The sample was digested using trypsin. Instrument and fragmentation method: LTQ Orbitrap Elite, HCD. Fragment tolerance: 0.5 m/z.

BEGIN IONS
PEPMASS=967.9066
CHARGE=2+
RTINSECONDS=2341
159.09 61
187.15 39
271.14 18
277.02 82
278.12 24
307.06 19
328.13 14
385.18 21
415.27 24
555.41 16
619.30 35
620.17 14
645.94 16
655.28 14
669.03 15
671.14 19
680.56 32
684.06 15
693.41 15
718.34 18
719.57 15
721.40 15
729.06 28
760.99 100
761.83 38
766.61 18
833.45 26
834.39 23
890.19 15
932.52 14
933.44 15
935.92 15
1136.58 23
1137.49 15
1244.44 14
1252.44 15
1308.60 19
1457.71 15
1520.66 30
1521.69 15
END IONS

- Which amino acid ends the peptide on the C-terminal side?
  Aspartate [D].

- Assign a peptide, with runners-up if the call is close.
  SVLDPDGDGM(+15.99)VDVSGGFHD (0.99)

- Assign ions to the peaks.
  {"159.09": "a2", "187.15": "b2", "271.14": "y2", "415.27": "b4", "619.30": "y6", "620.17": "y6+i", "645.94": "y13-18(2+)", "718.34": "y7", "760.99": "y15(2+)", "833.45": "y8", "932.52": "y9", "1136.58": "y11", "1137.49": "y11+i", "1308.60": "y13", "1520.66": "y15", "1521.69": "y15+i"}

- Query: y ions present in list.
  y2, y6, y7, y8, y9, y11, y13 and y15.

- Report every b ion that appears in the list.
  b2 and b4.